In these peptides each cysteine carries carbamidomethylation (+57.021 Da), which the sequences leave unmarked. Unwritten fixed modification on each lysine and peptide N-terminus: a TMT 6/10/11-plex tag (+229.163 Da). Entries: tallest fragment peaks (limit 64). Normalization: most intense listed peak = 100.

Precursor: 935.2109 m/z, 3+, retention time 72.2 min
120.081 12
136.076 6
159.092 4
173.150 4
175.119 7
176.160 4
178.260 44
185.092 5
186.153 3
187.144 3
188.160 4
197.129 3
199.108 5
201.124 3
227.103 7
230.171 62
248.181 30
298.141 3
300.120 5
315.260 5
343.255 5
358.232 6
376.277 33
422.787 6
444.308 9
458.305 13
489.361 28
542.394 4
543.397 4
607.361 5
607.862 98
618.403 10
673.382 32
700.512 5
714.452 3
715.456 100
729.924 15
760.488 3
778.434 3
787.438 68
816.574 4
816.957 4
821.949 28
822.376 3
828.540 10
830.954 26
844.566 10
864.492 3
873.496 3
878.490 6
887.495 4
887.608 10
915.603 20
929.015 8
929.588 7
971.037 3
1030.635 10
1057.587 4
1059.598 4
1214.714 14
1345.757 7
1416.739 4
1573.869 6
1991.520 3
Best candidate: LKGSAPSDMLDSLTTIPELK, probability 0.99
Modifications: only the fixed ones
Error: +3.1 ppm
Bonds covered: 16 of 19
Fragment matches: 376.277 y1, 489.361 y2, 618.403 y3, 715.456 y4, 358.232 y4++, 828.540 y5, 929.588 y6, 1030.635 y7, 343.255 b1, 700.512 b2, 844.566 b4, 422.787 b4++, 915.603 b5, 458.305 b5++, 1214.714 b8, 607.862 b8++, 1345.757 b9, 673.382 b9++, 729.924 b10++, 1573.869 b11, 787.438 b11++, 830.954 b12++, 887.495 b13++, 607.361 y9-NH3++, 778.434 b11-H2O++, 821.949 b12-H2O++, 878.490 b13-H2O++, 929.015 b14-H2O++, 315.260 a1, 816.574 a4, 887.608 a5, 185.092 internal-PS, 199.108 internal-PE-CO, 201.124 internal-SL, 227.103 internal-PE, 300.120 internal-PSD, 230.171 tag ion

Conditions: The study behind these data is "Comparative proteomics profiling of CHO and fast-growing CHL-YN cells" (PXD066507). The sample is from Cricetulus griseus. Experimental condition: tmt channels: CHO-K1-IgG cells, CHL-YN-IgG cells, lung tissue (triplicates); fraction: 24. Cleaved with trypsin. Tandem mass spectra were obtained on Orbitrap Fusion Lumos by means of HCD fragmentation.